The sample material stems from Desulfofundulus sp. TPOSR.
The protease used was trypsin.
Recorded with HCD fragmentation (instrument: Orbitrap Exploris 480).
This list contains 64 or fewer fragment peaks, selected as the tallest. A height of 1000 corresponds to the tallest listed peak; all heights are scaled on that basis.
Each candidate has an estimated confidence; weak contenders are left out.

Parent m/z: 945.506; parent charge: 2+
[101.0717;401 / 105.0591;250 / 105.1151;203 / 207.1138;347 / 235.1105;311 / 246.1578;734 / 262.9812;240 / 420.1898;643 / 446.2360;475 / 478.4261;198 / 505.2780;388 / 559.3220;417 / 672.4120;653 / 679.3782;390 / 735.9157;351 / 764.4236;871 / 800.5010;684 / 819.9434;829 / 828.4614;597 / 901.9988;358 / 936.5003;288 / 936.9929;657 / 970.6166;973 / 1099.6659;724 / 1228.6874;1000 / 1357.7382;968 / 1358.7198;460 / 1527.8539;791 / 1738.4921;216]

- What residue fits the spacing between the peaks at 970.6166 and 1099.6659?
  It works out to 129.0493, which fits glutamate (E) (residue mass 129.0426).

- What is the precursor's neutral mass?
  Applying (m/z − 1.00728) × 2 yields 1888.997 Da.

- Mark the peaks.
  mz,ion
101.0717,immonium Q
207.1138,a2
235.1105,b2
246.1578,y2
420.1898,b4
446.2360,y4
559.3220,y5
672.4120,y6
679.3782,y12²⁺
735.9157,y13²⁺
764.4236,y14²⁺
800.5010,y7
819.9434,y15-NH3²⁺
828.4614,y15²⁺
901.9988,y16²⁺
936.5003,prec-H2O²⁺
936.9929,prec-NH3²⁺
970.6166,y9
1099.6659,y10
1228.6874,y11
1357.7382,y12
1527.8539,y14

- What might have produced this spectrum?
    SFQGLEEEGLKLLAEAR (confidence 99%)

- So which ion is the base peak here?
  m/z 1228.6874 is labelled y11, which refers to the last 11 residues (EEGLKLLAEAR), charge 1+.